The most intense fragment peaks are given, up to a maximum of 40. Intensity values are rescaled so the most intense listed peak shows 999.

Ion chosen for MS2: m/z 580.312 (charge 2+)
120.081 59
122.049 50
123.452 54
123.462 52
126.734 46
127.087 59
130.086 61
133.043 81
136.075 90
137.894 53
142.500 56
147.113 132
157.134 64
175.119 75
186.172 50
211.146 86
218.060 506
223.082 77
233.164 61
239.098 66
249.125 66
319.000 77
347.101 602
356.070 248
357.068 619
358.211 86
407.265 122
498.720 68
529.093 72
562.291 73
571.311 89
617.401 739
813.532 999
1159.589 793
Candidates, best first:
* C[+57.0215]GEPVPIFIK (99%)
Modifications: carbamidomethylation on C1; Explained intensity: 55%; Bond coverage: 5 of 9; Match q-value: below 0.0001; Taxon: Trichoplusia ni; Neutral mass: 1158.609 Da; Order not shown by the fragments: C1-G2, P4-V5, P6-I7, F8-I9
Fragment annotation: [(120.081, "F immonium"), (130.086, "y1-NH3"), (133.043, "a1"), (147.113, "y1"), (211.146, "internal-PI"), (218.060, "b2"), (347.101, "b3"), (358.211, "internal-PIF"), (407.265, "y3"), (571.311, "prec-H2O^2"), (617.401, "y5"), (813.532, "y7")]

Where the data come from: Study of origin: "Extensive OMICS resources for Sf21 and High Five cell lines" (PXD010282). The study covers Spodoptera frugiperda and Trichoplusia ni. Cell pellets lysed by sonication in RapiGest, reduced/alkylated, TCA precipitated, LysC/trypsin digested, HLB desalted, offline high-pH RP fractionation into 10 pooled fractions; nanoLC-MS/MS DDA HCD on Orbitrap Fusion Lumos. Sample conditions: strain: High Five; material: cells; extract: tryptic peptides, high pH reversed-phase prefractionated; method: MaxQuant Andromeda peak list, HCD FTMS. Enzyme: trypsin. Fragment m/z values are singly charged equivalents where a charge could be assigned, and as recorded otherwise.